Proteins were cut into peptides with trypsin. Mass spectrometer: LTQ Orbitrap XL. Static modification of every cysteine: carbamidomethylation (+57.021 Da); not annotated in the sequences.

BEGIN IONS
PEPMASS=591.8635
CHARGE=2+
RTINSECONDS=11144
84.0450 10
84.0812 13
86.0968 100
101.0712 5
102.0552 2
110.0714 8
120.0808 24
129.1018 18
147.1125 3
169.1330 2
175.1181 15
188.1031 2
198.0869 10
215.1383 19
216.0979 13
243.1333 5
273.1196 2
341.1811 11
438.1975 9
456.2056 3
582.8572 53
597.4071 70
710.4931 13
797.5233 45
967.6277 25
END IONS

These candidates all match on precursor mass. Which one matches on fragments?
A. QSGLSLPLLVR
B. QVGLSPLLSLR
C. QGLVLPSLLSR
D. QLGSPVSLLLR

QSGLSLPLLVR (A). b and y ion matches: 7 for A, 1 for B, 1 for C and 2 for D.

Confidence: high
Assigned peaks: y1 175.1181; y5 597.4071; y6 710.4931; y7 797.5233; y9 967.6277; b2 216.0979; b3 273.1196; b2-H2O 198.0869; b5-NH3 456.2056; a1 101.0712; a2 188.1031; p-H2O++ 582.8572; imm(Q-NH3) 84.0450; imm(L/I) 86.0968